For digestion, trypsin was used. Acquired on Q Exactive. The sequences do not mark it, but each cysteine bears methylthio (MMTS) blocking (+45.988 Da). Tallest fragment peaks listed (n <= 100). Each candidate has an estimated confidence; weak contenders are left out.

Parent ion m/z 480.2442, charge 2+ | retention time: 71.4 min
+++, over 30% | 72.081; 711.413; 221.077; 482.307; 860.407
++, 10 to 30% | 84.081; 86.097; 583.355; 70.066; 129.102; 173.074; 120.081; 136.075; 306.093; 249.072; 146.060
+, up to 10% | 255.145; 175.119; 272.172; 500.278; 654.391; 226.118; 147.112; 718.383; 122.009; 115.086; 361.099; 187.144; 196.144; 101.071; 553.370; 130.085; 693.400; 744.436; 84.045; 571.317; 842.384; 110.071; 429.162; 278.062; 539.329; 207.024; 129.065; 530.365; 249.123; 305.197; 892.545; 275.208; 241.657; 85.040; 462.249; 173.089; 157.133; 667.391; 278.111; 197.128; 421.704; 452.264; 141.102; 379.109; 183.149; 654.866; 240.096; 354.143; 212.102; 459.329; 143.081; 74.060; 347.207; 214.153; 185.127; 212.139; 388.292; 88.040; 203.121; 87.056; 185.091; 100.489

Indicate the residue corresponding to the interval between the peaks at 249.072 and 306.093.
The match is glycine (G): gap 57.021, residue mass 57.021.

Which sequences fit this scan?
1. VCGATPLPR (confidence 99%)

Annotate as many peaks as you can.
imm. V = 72.081, y7 = 711.413, a2 = 221.077, y4 = 482.307, y8 = 860.407, imm. L/I = 86.097, y5 = 583.355, imm. P = 70.066, b3 = 306.093, b2 = 249.072, y2-17 = 255.145, y1 = 175.119, y2 = 272.172, y6 = 654.391, internal-GA-28 = 101.071, y7-18 = 693.400, internal-CGA = 278.062, internal-CG = 207.024, internal-GA = 129.065, y4(2+) = 241.657, y8-18(2+) = 421.704, internal-CGAT = 379.109, imm. T = 74.060, y7-18(2+) = 347.207

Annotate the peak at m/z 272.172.
The peak at m/z 272.172 is the ion y2, which here means the last 2 residues (PR), charge 1+.

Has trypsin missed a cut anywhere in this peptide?
No missed sites.